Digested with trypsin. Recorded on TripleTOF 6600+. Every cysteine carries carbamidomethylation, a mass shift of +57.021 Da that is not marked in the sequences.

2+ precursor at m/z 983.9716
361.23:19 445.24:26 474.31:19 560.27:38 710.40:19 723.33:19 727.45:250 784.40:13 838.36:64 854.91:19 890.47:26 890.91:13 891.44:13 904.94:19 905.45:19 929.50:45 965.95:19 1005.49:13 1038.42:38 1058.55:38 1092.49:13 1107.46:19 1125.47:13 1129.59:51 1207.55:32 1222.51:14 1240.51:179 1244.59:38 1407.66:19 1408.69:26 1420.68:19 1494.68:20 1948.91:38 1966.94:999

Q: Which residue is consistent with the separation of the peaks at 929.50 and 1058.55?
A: The residue mass of glutamate (E) is 129.04, which matches the gap of 129.05.

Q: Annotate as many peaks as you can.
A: y7 at 727.45, y9 at 929.50, y10 at 1058.55, y11 at 1129.59, y13 at 1407.66, y17++ at 904.94, b5 at 445.24, b6 at 560.27, b7 at 723.33, b8 at 838.36, b10 at 1038.42, b11 at 1125.47, b12 at 1240.51, b11-H2O at 1107.46, b12-H2O at 1222.51, precursor at 1966.94

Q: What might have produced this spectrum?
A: ASTGKDYDAESDPGVLSVR (high, 99%)

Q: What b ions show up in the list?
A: b5, b6, b7, b8, b10, b11 and b12.